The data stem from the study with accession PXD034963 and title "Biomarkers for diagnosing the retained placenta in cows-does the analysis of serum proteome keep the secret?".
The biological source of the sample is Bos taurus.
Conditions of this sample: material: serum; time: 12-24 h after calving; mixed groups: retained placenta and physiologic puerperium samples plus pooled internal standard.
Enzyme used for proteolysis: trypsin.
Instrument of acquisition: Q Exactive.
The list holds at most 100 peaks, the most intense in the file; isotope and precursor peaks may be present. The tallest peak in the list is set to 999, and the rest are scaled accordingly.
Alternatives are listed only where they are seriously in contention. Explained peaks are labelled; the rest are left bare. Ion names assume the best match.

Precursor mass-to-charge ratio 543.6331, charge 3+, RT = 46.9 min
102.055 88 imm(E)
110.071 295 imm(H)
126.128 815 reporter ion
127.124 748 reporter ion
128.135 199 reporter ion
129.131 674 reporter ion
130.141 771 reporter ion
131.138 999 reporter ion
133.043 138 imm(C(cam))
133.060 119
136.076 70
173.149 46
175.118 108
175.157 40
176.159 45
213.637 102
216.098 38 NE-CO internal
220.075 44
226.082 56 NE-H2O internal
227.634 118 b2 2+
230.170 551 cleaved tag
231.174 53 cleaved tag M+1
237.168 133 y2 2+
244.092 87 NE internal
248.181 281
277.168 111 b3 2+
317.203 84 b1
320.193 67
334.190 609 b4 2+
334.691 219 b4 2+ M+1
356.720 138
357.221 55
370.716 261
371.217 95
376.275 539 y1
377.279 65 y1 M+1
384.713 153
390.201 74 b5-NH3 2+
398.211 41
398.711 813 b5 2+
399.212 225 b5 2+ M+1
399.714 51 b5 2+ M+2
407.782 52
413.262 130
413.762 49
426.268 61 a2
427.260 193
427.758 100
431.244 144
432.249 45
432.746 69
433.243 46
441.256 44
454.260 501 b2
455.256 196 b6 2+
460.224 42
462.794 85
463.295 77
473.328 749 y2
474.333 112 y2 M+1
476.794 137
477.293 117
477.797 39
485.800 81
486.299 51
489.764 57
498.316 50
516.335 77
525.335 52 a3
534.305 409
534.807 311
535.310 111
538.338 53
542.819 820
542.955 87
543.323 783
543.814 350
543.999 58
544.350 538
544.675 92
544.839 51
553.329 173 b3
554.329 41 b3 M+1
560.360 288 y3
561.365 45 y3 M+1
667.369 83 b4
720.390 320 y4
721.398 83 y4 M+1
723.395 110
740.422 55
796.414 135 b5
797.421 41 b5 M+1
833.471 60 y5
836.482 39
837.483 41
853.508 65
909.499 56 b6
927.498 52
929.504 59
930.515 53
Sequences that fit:
  [+229.1629]-SHVNELC[+57.0215]SPK[+229.1629] [0.99]
Chemical formula: C64[13C]8H119N17[15N]2O21S
Error: +1.0 ppm
Bonds covered: 9 of 9
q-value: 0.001
Measured neutral mass: 1627.877 Da
Termini: one end was not made by the enzyme
Order not fixed by the main ion series: none